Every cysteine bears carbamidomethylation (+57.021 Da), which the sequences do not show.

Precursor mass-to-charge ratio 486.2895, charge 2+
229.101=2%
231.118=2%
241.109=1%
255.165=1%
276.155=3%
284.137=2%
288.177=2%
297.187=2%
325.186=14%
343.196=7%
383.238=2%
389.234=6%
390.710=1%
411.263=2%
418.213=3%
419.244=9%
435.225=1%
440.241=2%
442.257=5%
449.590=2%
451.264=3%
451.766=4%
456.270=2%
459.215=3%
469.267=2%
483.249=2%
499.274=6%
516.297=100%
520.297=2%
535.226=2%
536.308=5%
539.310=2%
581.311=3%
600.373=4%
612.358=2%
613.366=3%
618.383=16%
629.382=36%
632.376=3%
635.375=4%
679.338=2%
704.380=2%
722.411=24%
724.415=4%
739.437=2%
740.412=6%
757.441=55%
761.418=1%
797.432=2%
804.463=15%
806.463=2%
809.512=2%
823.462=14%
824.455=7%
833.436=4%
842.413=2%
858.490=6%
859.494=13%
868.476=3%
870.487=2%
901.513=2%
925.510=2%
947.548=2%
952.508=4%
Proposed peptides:
1. LTQIPMIR - almost certain
Formula: C43H78N12O11S | Calculated monoisotopic mass: 970.5634 Da | Cleavages seen: 5 of 7 | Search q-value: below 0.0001
Labelled peaks: {"y3": 419.244, "y4": 516.297, "y5": 629.382, "y6": 757.441, "y7": 858.490, "b3": 343.196, "y4-NH3": 499.274, "y5-NH3": 612.358, "y6-NH3": 740.412, "b3-H2O": 325.186, "b5-NH3": 536.308, "int. PM": 229.101}

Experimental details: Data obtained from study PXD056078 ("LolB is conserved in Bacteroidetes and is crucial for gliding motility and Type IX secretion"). Sample source (organism): Flavobacterium johnsoniae. The protease used was trypsin. The mass spectrometer was timsTOF Pro.